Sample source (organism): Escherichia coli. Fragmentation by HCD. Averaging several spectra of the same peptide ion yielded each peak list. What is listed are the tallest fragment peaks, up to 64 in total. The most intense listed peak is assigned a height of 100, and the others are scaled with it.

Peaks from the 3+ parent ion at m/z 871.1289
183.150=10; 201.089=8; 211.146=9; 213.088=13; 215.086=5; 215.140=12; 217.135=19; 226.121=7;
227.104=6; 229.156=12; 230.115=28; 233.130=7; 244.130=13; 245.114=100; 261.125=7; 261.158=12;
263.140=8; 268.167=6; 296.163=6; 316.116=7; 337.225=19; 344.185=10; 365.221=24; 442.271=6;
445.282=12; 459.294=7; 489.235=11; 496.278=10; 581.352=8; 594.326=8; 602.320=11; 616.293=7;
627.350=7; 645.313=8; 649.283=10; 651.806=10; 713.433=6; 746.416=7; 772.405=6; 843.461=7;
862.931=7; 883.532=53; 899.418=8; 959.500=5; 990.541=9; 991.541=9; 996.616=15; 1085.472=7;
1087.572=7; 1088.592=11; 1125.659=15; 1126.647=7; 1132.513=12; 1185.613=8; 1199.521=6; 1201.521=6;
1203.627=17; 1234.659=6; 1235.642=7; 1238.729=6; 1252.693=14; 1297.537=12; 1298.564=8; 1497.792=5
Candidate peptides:
1. MTAPMLTEQEVAALELPDLVALAGK (0.90)
Modified residues: none
Calculated monoisotopic mass: 2610.3649 Da
Residues whose order the peaks leave open: M1-L6, T7-E10, V11-A13, P17-V20, A21-K25
Peaks accounted for: y5 (459.294), y9 (883.532), y9^2 (442.271), y10 (996.616), y11 (1125.659), y12 (1238.729), b6 (645.313), b10 (1132.513), b2-18 (215.086), y11+i (1126.647)